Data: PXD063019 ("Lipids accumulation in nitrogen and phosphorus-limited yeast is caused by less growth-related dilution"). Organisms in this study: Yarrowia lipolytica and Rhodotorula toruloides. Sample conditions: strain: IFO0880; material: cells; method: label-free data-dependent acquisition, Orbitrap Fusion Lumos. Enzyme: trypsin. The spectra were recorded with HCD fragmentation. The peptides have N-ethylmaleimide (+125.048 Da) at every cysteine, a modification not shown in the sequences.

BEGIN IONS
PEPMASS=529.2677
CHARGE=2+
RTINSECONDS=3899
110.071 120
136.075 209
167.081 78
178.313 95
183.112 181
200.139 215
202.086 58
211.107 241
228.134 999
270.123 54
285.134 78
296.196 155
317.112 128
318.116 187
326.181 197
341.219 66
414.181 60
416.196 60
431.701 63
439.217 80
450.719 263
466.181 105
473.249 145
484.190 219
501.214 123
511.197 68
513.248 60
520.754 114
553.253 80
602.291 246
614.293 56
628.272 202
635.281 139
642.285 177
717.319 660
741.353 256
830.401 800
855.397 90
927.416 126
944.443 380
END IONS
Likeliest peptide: LNIDEFHVA
Posterior probability: 99%
Not ruled out: none close
Error: -3.0 ppm | Explained intensity: 59% | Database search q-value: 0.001 | Precursor neutral mass: 1056.521 Da | Termini: one end was not made by the enzyme
Fragment annotation: 326.181: y3; 473.249: y4; 602.291: y5; 717.319: y6; 830.401: y7; 944.443: y8; 228.134: b2; 341.219: b3; 927.416: y8-NH3; 211.107: b2-NH3; 439.217: b4-NH3; 200.139: a2; 520.754: prec-NH3++; 285.134: int. FH; 110.071: imm. H